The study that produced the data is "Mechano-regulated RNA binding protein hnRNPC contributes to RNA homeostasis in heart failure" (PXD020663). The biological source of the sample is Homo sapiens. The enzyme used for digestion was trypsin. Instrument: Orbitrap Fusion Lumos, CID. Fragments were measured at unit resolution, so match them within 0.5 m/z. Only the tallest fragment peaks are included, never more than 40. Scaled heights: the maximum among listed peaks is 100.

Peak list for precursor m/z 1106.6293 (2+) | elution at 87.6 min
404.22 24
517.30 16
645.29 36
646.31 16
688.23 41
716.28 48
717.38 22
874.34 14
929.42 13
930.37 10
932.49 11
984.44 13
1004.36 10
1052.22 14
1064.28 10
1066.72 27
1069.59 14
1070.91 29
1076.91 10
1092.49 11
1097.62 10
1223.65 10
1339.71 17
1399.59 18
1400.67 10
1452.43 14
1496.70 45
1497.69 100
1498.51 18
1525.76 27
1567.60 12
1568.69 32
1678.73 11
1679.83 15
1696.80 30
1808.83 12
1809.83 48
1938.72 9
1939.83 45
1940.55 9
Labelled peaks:
688.23,y6
874.34,y8 +AD
1399.59,y13
1496.70,y14 +P
1567.60,y15 +A
1808.83,y17 +IQ
404.22,b1 +[TMTpro]-V
517.30,b2 +I
645.29,b3 +Q
716.28,b4 +A
1678.73,y16-NH3
1097.62,precursor-H2O^2+
646.31,b3 isotope
717.38,b4 isotope
1400.67,y13 isotope
Proposed sequence: [TMTpro]-VIQAPGIIIEADEIGDVR
Posterior probability: 0.90
Mods: a TMTpro tag on the N-terminus; Formula: C92[13C]7H167N23[15N]2O31; Intensity explained: 38%; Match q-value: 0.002; Source protein: Xin actin-binding repeat-containing protein 2 (XIRP2, A4UGR9); Observed mass: 2211.244 Da; Residues the ladder does not order: G6-E10, A11-D12, E13-R18